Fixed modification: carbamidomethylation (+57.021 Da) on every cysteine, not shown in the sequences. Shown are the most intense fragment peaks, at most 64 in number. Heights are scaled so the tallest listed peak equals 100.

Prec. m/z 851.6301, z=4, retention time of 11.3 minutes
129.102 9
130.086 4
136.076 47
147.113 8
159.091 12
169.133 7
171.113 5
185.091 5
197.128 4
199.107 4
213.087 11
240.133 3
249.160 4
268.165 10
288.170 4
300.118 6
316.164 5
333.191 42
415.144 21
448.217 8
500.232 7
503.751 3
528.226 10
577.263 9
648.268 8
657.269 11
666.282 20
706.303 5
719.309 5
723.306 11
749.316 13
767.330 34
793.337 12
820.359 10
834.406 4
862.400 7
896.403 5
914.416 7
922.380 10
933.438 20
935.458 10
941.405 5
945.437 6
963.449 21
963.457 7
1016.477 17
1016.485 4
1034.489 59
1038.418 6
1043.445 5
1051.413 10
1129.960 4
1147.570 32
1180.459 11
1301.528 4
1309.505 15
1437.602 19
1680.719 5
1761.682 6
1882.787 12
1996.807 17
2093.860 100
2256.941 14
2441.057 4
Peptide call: TPDTNHTPVALYPDSDLEKEEEESEEDWK
Estimated confidence: 99%
Next best: none
Molecular formula: C146H215N35O59 | Calculated monoisotopic mass: 3402.4899 Da | Precursor error: +0.4 ppm | Cleavages seen: 20 of 28 | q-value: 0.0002 | Observed mass: 3402.491 Da
Fragment ions: y1-H2O 129.10, y1-NH3 130.09, imm(Y) 136.08, y1 147.11, imm(W) 159.09, PV-CO internal 169.13, a2 171.11, PD-CO internal 185.09, PV internal 197.13, b2 199.11, PD internal 213.09, PVA internal 268.17, PDS internal 300.12, y2-NH3 316.16, y2 333.19, PDSD internal 415.14, y3 448.22, PDSDL internal 528.23, y4 577.26, b6-H2O 648.27, PDSDLE internal 657.27, b6 666.28, y5 706.30, y11^2 719.31, b7-H2O 749.32, b7 767.33, y6 793.34, y7 922.38, a9 935.46, y15^2 941.41, b9-H2O 945.44, b9 963.45, b10-H2O 1016.48, b10 1034.49, y17-H2O^2 1038.42, y8 1051.41, b11 1147.57, y9 1180.46, y10 1309.51, y11 1437.60, y16 1996.81, y17 2093.86, y18 2256.94, y20 2441.06

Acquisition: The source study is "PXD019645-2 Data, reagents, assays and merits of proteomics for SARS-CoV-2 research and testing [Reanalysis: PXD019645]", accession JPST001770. The study provides deep-scale proteomes of cell lines used in SARS-CoV-2 research (Calu-3, Caco-2, ACE2-transfected A549 and Vero E6) and follows proteome changes in Vero E6 cells on viral infection. It also builds spectral libraries for DIA and PRM assays of SARS-CoV-2 proteins. Peptides were produced with trypsin as the protease. The instrument was Orbitrap Fusion Lumos.